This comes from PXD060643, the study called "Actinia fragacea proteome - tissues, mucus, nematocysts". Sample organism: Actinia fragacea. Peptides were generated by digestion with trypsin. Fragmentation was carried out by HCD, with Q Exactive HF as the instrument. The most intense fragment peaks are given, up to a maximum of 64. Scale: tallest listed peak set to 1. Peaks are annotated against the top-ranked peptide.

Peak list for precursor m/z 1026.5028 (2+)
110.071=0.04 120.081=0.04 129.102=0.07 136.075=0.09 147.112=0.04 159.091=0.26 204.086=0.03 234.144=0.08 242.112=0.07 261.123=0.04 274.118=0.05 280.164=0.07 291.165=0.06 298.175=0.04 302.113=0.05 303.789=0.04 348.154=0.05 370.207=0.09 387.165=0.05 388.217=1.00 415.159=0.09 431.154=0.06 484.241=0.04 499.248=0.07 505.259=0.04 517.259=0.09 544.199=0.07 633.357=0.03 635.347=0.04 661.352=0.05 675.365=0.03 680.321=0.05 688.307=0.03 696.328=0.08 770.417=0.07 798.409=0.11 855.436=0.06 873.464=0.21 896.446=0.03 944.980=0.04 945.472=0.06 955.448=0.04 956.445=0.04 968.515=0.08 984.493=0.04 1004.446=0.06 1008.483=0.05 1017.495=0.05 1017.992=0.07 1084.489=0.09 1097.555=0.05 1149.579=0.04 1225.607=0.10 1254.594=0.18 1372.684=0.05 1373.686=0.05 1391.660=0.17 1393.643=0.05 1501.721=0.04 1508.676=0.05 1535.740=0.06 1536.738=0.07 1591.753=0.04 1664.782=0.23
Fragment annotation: 147.11 [y1], 234.14 [y2], 291.17 [y3], 388.22 [y4], 517.26 [y5], 680.32 [y6], 955.45 [y9], 1084.49 [y10], 1254.59 [y12], 1391.66 [y13], 696.33 [y13 2+], 896.45 [y17 2+], 944.98 [y18 2+], 261.12 [b2], 348.15 [b3], 661.35 [b6], 798.41 [b7], 855.44 [b8], 968.52 [b9], 1097.56 [b10], 1225.61 [b12], 1372.68 [b13], 1535.74 [b14], 1664.78 [b15], 129.10 [y1-H2O], 370.21 [y4-H2O], 499.25 [y5-H2O], 633.36 [a6], 770.42 [a7], 1017.50 [precursor-H2O 2+], 1017.99 [precursor-NH3 2+], 242.11 [internal PGS], 280.16 [internal PSL-H2O], 298.18 [internal PSL], 635.35 [internal PSLSIH], 110.07 [Imm-H], 120.08 [Imm-F], 136.08 [Imm-Y], 956.45 [y9 isotope], 1373.69 [b13 isotope], 1536.74 [b14 isotope]
Candidate: YPSLSIHGIEGAFYEPGSK
Confidence in the match: confident
Molecular formula: C95H138N22O29
Explained intensity: 72%
Bonds covered: 15 of 18
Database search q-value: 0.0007
Protein match: Cytosolic non-specific dipeptidase-like isoform X1 (LOC116307316, A0A6P8J1E9)
Neutral mass: 2050.991 Da
Residues the ladder does not order: L4-I6, G11-A12